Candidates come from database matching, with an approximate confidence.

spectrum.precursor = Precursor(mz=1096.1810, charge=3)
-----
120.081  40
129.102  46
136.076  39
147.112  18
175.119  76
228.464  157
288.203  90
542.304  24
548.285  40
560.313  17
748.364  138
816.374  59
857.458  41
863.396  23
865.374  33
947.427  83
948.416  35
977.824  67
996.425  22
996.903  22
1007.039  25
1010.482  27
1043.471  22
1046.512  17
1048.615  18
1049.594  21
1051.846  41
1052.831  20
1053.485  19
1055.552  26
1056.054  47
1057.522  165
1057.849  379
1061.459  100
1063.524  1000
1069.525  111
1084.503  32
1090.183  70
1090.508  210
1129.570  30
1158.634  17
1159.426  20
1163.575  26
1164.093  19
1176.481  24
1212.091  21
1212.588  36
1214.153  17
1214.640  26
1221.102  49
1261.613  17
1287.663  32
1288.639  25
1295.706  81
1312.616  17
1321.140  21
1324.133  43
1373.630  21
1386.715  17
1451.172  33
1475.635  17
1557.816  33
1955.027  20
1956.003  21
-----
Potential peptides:
1) QEKRPLFLAPDFDRWLDES[Phospho]DAEMELR, good
PTMs: phosphorylation on S19
Backbone bonds with an ion: 13 of 25
Protein: Very-long-chain (3R)-3-hydroxyacyl-CoA dehydratase 3 (HACD3, Q9P035)
Protein's organism: Homo sapiens
Ions assigned:
-----
120.081  40 Imm-F
129.102  46 ?
136.076  39 ?
147.112  18 ?
175.119  76 y1
228.464  157 ?
288.203  90 y2
542.304  24 b4
548.285  40 y4
560.313  17 ?
748.364  138 y6
816.374  59 y13-98(2+)
857.458  41 b14(2+)
863.396  23 y7
865.374  33 y13(2+)
947.427  83 y15-98(2+)
948.416  35 ?
977.824  67 ?
996.425  22 y15(2+)
996.903  22 ?
1007.039  25 b16(2+)
1010.482  27 y24(3+)
1043.471  22 ?
1046.512  17 ?
1048.615  18 ?
1049.594  21 ?
1051.846  41 ?
1052.831  20 ?
1053.485  19 ?
1055.552  26 b17-18(2+)
1056.054  47 b17-17(2+)
1057.522  165 ?
1057.849  379 ?
1061.459  100 y9-98
1063.524  1000 precursor-98(3+)
1069.525  111 ?
1084.503  32 ?
1090.183  70 precursor-18(3+)
1090.508  210 precursor-17(3+)
1129.570  30 ?
1158.634  17 ?
1159.426  20 y9
1163.575  26 b19-98(2+)
1164.093  19 ?
1176.481  24 y10-98
1212.091  21 ?
1212.588  36 b19(2+)
1214.153  17 ?
1214.640  26 ?
1221.102  49 b20-98(2+)
1261.613  17 ?
1287.663  32 ?
1288.639  25 ?
1295.706  81 b11
1312.616  17 ?
1321.140  21 b22-98(2+)
1324.133  43 y22-98(2+)
1373.630  21 ?
1386.715  17 ?
1451.172  33 y23(2+)
1475.635  17 y12-98
1557.816  33 b13
1955.027  20 ?
1956.003  21 ?
-----

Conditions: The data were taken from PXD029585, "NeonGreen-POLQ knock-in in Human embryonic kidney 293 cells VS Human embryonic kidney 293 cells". Sample from Homo sapiens. The sample: strain: HEK-293T; material: nuclear extract; extract: mNeonGreen-Trap immunoprecipitation. Proteolysis: trypsin. The mass spectrometer used was Orbitrap Exploris 480, with HCD as the fragmentation method.